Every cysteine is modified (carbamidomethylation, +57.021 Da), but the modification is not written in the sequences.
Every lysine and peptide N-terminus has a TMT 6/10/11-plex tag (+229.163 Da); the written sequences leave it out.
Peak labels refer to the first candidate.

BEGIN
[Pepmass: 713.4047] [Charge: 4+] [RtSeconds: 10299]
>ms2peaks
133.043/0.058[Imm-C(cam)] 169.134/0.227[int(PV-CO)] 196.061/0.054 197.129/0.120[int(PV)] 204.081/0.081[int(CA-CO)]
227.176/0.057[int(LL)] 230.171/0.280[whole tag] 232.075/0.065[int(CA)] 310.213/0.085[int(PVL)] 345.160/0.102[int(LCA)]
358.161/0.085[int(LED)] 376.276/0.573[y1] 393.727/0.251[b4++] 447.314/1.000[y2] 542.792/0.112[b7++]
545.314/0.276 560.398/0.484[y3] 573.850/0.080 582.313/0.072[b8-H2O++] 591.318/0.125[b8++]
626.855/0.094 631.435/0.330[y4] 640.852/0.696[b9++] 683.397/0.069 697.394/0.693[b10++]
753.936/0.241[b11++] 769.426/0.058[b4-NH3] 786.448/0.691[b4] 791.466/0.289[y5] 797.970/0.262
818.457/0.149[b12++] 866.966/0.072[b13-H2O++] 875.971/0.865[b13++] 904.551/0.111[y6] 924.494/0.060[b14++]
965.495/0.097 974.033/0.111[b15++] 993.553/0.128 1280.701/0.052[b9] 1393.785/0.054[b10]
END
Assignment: RWVDPNSPVLLEDPVLCALAK [0.99]
Monoisotopic mass: 2849.5879 Da | Precursor error: +0.6 ppm | Species: Homo sapiens | Measured neutral mass: 2849.590 Da | Stretches of unproven order: R1-D4, P5-S7

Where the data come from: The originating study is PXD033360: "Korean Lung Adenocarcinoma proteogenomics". The sample was taken from Homo sapiens. Recorded for this sample: material: lung tissue; clinical group: never-smoker lung adenocarcinoma without EGFR or ALK alteration; extract: tryptic peptides, high-pH reversed-phase fraction, global proteome; fraction: 8. Proteolysis was carried out with trypsin. MS2 spectra: HCD, acquired on Q Exactive.